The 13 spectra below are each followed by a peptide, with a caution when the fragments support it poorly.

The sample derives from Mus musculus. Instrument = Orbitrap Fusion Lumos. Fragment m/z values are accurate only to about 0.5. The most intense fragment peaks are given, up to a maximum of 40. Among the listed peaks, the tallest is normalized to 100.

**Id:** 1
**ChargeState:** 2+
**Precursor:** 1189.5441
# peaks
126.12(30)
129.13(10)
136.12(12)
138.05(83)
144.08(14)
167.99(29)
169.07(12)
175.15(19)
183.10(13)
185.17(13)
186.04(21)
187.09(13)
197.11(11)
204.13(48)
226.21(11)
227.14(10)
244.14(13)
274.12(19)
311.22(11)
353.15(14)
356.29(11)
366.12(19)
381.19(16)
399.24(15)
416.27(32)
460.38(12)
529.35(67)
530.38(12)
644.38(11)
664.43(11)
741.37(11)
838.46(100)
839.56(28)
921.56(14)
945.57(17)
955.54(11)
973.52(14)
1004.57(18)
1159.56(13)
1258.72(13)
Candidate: unassigned

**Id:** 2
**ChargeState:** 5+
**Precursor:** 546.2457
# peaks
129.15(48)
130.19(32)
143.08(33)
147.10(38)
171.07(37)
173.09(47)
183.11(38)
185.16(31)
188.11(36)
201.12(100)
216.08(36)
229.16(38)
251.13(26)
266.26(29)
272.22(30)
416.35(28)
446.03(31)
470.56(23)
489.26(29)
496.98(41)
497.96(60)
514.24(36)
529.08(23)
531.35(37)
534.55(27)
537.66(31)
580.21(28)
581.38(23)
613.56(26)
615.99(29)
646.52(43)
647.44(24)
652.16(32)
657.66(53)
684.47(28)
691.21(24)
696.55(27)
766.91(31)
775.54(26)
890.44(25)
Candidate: NTVDLVNTHHLHSSS(ph)DDEDDRLK (confidence 70%); alternatively NTVDLVNTHHLHSS(ph)SDDEDDRLK (confidence 20%); alternatively NTVDLVNTHHLHS(ph)SSDDEDDRLK (confidence 10%)
Taxon: Mus musculus
Ions assigned, taking the likeliest candidate: 147.10 is y1, 416.35 is y3, 531.35 is y4, 266.26 is y4^2, 646.52 is y5, 775.54 is y6, 890.44 is y7, 766.91 is y19^3, 216.08 is b2, 497.96 is b9^2, 691.21 is b12^2, 613.56 is b16^3, 129.15 is y1-H2O, 188.11 is a2, 647.44 is y5 isotope

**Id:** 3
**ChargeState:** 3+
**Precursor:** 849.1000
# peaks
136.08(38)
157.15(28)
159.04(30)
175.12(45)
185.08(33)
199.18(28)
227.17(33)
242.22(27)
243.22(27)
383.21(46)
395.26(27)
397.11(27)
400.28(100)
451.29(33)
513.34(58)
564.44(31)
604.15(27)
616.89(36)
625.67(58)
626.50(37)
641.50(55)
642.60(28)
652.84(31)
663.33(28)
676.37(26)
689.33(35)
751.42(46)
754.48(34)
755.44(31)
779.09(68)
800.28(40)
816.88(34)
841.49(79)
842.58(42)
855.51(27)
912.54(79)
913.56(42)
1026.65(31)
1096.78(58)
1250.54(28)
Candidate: none found

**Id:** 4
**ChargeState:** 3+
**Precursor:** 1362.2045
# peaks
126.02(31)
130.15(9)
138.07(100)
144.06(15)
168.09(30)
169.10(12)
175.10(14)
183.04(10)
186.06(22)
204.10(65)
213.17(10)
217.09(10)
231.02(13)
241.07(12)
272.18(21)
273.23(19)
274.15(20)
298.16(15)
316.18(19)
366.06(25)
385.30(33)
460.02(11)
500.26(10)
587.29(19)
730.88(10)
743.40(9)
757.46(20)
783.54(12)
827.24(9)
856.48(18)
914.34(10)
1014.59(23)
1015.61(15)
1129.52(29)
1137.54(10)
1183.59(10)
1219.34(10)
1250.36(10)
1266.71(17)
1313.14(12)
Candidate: no confident match

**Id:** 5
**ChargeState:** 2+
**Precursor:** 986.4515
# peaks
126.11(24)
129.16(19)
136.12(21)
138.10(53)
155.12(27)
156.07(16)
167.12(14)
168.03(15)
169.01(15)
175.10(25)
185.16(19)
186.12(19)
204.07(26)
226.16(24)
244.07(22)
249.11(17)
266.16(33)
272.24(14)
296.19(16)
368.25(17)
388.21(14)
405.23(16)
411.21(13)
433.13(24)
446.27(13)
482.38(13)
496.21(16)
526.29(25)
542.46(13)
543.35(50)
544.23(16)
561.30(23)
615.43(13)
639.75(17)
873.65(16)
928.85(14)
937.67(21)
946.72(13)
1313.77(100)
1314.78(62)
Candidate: no peptide assigned

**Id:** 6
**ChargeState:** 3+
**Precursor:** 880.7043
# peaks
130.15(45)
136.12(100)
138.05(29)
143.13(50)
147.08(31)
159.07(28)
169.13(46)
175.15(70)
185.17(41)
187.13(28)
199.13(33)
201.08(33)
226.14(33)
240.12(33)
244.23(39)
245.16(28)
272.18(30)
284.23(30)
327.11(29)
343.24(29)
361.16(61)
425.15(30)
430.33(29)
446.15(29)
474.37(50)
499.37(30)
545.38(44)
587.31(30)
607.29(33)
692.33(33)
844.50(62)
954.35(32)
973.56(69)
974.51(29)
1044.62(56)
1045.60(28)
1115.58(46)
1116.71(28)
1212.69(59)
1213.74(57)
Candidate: DSDQVAQSDGEES(ph)PAAEEQLLGER (confidence 70%); alternatively DSDQVAQS(ph)DGEESPAAEEQLLGER (confidence 30%)
Taxon: Mus musculus
Ions assigned, taking the likeliest candidate: 175.15 is y1, 361.16 is y3, 474.37 is y4, 587.31 is y5, 844.50 is y7, 973.56 is y8, 1044.62 is y9, 1115.58 is y10, 1212.69 is y11, 446.15 is b4, 545.38 is b5, 343.24 is y3-H2O, 974.51 is y8 isotope, 1045.60 is y9 isotope, 1116.71 is y10 isotope

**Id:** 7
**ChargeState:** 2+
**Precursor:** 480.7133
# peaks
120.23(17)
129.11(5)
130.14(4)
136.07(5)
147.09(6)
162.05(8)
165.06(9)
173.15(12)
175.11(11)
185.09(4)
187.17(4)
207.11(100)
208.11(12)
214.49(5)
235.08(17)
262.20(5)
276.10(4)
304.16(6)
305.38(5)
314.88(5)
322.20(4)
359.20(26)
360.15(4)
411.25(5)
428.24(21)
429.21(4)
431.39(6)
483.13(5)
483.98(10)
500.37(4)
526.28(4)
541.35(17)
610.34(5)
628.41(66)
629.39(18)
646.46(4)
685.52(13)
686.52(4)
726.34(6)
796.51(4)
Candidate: SFSIS(ph)PSR (confidence 98%)
Molecular formula: C38H62N11O16P | Mass error: +0.7 ppm | Taxon: Mus musculus
Ions assigned: 175.11 is y1, 262.20 is y2, 359.20 is y3, 526.28 is y4, 726.34 is y6, 235.08 is b2, 322.20 is b3, 428.24 is y4-H3PO4, 541.35 is y5-H3PO4, 628.41 is y6-H3PO4, 314.88 is y6-H3PO4^2, 304.16 is b3-H2O, 207.11 is a2, 120.23 is immonium F, 360.15 is y3 isotope, 429.21 is y4-H3PO4 isotope, 629.39 is y6-H3PO4 isotope

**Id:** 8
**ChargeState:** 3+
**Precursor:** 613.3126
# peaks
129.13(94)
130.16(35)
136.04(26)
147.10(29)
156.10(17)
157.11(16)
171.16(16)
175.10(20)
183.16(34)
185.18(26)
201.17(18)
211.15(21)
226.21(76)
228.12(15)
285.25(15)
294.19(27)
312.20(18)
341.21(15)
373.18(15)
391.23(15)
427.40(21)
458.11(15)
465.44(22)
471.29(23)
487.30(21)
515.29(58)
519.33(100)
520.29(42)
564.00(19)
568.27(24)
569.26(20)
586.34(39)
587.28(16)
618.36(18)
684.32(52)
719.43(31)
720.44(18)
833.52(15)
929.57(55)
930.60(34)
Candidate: KS(ph)SWDPKPITVPQFK (confidence 60%); alternatively KSS(ph)WDPKPITVPQFK (confidence 40%)
Taxon: Mus musculus
Ions assigned, taking the likeliest candidate: 147.10 is y1, 294.19 is y2, 519.33 is y4, 618.36 is y5, 719.43 is y6, 929.57 is y8, 465.44 is y8^2, 515.29 is y13^3, 684.32 is b5, 391.23 is b6^2, 129.13 is y1-H2O, 471.29 is b4-H3PO4, 586.34 is b5-H3PO4, 285.25 is b4^2 or b3-H3PO4, 520.29 is y4 isotope, 587.28 is b5-H3PO4 isotope, 720.44 is y6 isotope, 930.60 is y8 isotope

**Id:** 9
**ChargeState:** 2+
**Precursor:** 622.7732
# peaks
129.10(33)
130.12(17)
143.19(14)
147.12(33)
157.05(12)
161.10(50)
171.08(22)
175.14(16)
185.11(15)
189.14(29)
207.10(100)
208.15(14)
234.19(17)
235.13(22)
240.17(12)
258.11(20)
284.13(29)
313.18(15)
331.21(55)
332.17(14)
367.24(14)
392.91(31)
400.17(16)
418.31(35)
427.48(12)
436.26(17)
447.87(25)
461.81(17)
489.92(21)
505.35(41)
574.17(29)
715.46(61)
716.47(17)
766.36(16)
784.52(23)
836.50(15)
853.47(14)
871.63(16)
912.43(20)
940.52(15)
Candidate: TSSSS(ph)PLSSPSK (confidence 95%)
Molecular formula: C47H82N13O24P | Mass error: -1.2 ppm | Taxon: Mus musculus
Ions assigned: 147.12 is y1, 234.19 is y2, 331.21 is y3, 418.31 is y4, 505.35 is y5, 715.46 is y7, 189.14 is b2, 129.10 is y1-H2O, 313.18 is y3-H2O, 784.52 is y8-H3PO4, 392.91 is y8-H3PO4^2, 871.63 is y9-H3PO4, 436.26 is y9-H3PO4^2, 171.08 is b2-H2O, 258.11 is b3-H2O, 161.10 is a2, 716.47 is y7 isotope

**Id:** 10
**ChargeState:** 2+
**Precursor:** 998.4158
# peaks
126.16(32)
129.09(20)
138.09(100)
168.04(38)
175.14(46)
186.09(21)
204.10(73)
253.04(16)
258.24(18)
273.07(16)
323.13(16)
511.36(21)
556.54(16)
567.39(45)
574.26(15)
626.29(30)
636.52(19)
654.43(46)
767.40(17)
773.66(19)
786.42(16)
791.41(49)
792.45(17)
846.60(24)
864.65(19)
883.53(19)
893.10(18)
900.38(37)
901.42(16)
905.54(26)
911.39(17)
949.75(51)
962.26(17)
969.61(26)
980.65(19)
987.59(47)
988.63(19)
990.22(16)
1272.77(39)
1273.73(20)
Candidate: no reliable match

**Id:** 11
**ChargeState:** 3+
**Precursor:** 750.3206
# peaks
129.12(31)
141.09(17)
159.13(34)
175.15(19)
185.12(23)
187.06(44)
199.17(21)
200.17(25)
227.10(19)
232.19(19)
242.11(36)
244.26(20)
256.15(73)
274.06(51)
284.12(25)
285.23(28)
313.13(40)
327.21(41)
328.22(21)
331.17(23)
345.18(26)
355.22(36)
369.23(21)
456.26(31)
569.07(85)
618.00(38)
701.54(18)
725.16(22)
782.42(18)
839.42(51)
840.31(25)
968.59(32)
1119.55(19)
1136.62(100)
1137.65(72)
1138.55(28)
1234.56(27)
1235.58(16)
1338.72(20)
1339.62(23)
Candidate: ADSVAGAIQSDPAEGS(ph)QESHGR (confidence 90%); alternatively ADSVAGAIQSDPAEGSQES(ph)HGR (confidence 5%)
Molecular formula: C86H138N29O40P | Mass error: +0.3 ppm | Taxon: Mus musculus
Ions assigned, taking the likeliest candidate: 175.15 is y1, 232.19 is y2, 369.23 is y3, 185.12 is y3^2, 456.26 is y4, 1234.56 is y11, 618.00 is y11^2, 187.06 is b2, 274.06 is b3, 782.42 is y7-H3PO4, 968.59 is y9-H3PO4, 1119.55 is y10-H2O, 1338.72 is y13-H3PO4, 256.15 is b3-H2O, 355.22 is b4-H2O, 159.13 is a2, 345.18 is a4, 569.07 is y11-H3PO4^2 or y10^2, 839.42 is y15^2 or y8-H3PO4, 1235.58 is y11 isotope

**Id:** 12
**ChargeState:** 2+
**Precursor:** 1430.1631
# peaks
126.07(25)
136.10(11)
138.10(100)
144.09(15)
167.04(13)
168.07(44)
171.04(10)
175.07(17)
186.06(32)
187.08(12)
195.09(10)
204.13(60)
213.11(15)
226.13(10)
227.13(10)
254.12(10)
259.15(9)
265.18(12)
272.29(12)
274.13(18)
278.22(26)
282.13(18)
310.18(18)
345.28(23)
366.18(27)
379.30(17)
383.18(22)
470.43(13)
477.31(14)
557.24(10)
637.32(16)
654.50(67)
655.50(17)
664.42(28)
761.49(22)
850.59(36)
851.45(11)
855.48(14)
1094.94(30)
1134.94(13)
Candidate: no confident match

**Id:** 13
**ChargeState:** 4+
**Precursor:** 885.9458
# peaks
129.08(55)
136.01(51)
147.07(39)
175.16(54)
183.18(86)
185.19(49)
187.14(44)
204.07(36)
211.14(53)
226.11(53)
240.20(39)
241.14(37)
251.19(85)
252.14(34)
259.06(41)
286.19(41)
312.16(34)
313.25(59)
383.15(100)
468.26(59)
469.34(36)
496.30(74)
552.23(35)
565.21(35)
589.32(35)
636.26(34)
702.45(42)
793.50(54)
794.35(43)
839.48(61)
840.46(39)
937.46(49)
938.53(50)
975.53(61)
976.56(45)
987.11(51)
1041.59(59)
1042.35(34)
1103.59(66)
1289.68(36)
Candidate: no peptide assigned